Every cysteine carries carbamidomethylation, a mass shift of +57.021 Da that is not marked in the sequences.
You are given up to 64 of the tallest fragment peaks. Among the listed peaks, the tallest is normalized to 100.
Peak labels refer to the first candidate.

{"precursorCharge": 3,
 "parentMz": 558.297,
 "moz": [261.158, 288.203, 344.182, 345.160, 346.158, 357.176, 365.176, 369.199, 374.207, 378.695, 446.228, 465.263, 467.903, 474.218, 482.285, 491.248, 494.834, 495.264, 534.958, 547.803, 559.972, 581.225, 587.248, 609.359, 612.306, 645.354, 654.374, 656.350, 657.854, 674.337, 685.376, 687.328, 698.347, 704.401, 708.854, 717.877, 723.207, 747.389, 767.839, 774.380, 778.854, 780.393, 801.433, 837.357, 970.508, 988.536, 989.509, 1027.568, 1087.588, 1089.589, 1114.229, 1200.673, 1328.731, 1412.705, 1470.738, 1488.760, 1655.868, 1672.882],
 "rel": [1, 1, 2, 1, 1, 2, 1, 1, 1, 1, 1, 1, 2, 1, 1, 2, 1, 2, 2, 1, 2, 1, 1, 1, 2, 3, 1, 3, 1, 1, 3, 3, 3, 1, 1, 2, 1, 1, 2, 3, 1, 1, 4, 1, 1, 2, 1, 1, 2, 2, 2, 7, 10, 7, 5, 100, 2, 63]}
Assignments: 1488.760 is y11; 1672.882 is precursor; 1328.731 is y10; 1200.673 is y9; 1470.738 is y11-H2O; 801.433 is y12^2; 645.354 is y5; 656.350 is y10-NH3^2; 685.376 is b6; 774.380 is y6; 1087.588 is y8; 344.182 is K(hib)E internal; 988.536 is y7; 465.263 is y4-NH3; 970.508 is y7-H2O; 378.695 is y6-H2O^2; 369.199 is y3; 345.160 is b3; 482.285 is y4
Peptide: AICQLVK(hib)EYIGHR (90%)
Chemical formula: C74H121N21O21S
Monoisotopic mass: 1671.8767 Da
Bonds covered: 10 of 12
Organism: Mus musculus
Neutral mass: 1671.869 Da

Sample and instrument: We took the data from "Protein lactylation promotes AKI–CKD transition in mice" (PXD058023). The sample analysed here came from Mus musculus. Sample conditions: material: kidney. The protein sample was treated with trypsin for digestion. Tandem mass spectra were obtained on timsTOF Pro. These are deconvoluted peaks, so an ion of higher charge, the precursor included, can appear at its 1+ m/z.